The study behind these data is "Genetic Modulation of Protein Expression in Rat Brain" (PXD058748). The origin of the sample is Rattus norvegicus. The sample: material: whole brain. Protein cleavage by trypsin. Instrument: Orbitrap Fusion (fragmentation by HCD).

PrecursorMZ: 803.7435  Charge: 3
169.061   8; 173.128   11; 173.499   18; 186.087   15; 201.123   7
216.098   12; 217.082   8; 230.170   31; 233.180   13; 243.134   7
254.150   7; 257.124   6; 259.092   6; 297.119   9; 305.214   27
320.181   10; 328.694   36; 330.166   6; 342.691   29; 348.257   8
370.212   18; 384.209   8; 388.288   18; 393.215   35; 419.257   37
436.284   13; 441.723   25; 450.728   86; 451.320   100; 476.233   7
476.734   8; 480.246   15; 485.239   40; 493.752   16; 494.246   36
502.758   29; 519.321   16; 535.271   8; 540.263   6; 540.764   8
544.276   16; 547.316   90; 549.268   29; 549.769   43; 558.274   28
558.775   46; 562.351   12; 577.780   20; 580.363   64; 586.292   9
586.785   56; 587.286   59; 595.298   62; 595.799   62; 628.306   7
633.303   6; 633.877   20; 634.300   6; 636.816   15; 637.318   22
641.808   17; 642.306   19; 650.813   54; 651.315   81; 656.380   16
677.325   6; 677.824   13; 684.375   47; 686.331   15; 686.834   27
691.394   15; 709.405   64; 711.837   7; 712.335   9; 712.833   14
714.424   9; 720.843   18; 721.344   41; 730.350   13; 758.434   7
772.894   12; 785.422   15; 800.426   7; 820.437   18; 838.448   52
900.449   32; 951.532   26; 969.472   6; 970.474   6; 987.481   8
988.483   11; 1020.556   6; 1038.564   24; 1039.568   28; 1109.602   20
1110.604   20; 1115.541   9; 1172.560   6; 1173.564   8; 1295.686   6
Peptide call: [TMTpro]-NQHTDSQGQASLEEEK[TMTpro] - 0.99
Elemental formula: C87[13C]14H163N25[15N]4O38; Calculated monoisotopic mass: 2408.2065 Da; Mass error: +0.9 ppm; Cleavages seen: 15 of 15; Measured neutral mass: 2408.209 Da; Order taken from the database: none
Matched peaks:
173.13: SL-CO internal
186.09: QG internal
201.12: SL internal
216.10: SQ internal
217.08: TD internal
243.13: LE internal
257.12: GQA internal
259.09: EE internal
305.21: cleaved tag
330.17: SLE internal
342.69: b3^2+
384.21: b4-H2O^2+
393.22: b4^2+
419.26: b1
441.72: b5-H2O^2+
450.73: b5^2+
451.32: y1
485.24: b6-H2O^2+
494.25: b6^2+
519.32: a2
547.32: b2
549.27: b7-H2O^2+
558.27: b7^2+
562.35: y2-H2O
577.78: b8-H2O^2+
580.36: y2
586.79: b8^2+
587.29: b8^2+ M+1
641.81: b9-H2O^2+
642.31: b9-NH3^2+
650.81: b9^2+
651.32: b9^2+ M+1
656.38: a3
677.33: b10-H2O^2+
677.82: b10-NH3^2+
684.38: b3
686.33: b10^2+
691.39: y3-H2O
709.41: y3
720.84: b11-H2O^2+
785.42: b4
820.44: y4-H2O
838.45: y4
900.45: b5
951.53: y5
969.47: b6-H2O
970.47: b6-H2O M+1
987.48: b6
1020.56: y6-H2O
1038.56: y6
1039.57: y6 M+1
1109.60: y7
1110.60: y7 M+1
1115.54: b7
1172.56: b8
1173.56: b8 M+1